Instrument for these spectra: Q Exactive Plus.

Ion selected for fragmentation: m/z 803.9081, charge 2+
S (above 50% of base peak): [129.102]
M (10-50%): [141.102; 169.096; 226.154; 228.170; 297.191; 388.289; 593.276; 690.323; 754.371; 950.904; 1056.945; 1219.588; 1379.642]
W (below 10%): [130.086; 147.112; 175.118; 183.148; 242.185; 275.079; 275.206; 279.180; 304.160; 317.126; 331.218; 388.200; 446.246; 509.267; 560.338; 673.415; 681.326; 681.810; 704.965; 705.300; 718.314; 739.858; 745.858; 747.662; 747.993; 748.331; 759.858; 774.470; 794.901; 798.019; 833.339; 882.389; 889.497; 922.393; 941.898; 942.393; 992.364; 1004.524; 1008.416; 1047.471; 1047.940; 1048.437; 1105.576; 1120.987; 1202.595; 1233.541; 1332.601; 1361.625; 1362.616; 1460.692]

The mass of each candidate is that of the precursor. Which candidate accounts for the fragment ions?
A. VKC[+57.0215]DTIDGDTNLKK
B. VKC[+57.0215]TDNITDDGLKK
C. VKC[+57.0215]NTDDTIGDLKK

Candidate C. Matched b and y fragment ions: 11 for A, 15 for B and 19 for C.

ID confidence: 0.99
Peak identities: 129.10 y1-H2O; 130.09 y1-NH3; 147.11 y1; 228.17 b2; 275.21 y2; 388.20 b3; 388.29 y3; 560.34 y5; 673.42 y6; 681.81 y12-NH3²⁺; 690.32 y12²⁺; 718.31 b6; 745.86 y13-NH3²⁺; 754.37 y13²⁺; 774.47 y7; 794.90 parent-H2O²⁺; 833.34 b7; 889.50 y8; 1004.52 y9; 1047.47 b9; 1105.58 y10; 1202.60 y11-NH3; 1332.60 b12; 1361.63 y12-H2O; 1362.62 y12-NH3; 1379.64 y12; 1460.69 b13